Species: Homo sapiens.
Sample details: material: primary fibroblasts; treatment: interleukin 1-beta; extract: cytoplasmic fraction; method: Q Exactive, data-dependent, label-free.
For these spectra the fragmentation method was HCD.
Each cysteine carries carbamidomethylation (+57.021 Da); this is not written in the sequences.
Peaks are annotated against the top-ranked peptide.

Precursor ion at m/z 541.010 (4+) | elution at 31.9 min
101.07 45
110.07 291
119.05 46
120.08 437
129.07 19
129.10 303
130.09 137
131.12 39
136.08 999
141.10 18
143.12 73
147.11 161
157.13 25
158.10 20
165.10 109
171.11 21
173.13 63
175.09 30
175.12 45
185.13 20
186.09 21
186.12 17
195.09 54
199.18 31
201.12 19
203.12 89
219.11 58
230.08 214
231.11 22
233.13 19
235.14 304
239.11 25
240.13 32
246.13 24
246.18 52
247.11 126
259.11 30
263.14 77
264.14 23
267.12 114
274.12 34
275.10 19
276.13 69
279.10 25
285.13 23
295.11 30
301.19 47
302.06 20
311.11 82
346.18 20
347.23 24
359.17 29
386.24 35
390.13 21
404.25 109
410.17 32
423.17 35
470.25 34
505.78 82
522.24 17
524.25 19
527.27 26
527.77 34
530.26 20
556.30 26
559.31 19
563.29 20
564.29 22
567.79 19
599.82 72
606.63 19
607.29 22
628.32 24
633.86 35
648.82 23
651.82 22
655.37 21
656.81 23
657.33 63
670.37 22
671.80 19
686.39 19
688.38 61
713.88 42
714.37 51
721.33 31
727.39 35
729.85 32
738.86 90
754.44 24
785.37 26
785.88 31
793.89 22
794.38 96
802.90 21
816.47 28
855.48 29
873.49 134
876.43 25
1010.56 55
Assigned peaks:
147.11: y1
246.18: y2
347.23: y3
404.25: y4
688.38: y6
816.47: y7
873.49: y8
1010.56: y9
505.78: y9++
556.30: y10++
599.82: y11++
657.33: y12++
738.86: y13++
802.90: y14++
876.43: y15++
263.14: b2
410.17: b3
129.10: y1-H2O
130.09: y1-NH3
386.24: y4-H2O
670.37: y6-H2O
855.48: y8-H2O
648.82: y12-NH3++
793.89: y14-H2O++
794.38: y14-NH3++
346.18: b3-CH4SO
235.14: a2
173.13: int(TV-CO)
186.12: int(GK)
195.09: int(HG)
201.12: int(TV)
239.11: int(TH)
267.12: int(M[Oxidation]F-CO)
276.13: int(FQ)
279.10: int(YD)
285.13: int(FH)
295.11: int(M[Oxidation]F)
311.11: int(YM[Oxidation])
423.17: int(M[Oxidation]FQ)
470.25: int(HGKF)
101.07: imm. Q
110.07: imm. H
120.08: imm. F
136.08: imm. Y
Suggested sequence: VYM[Oxidation]FQYDSTHGKFHGTVK [secure]
Modified residues: oxidation on M3
Share of listed intensity explained: 69%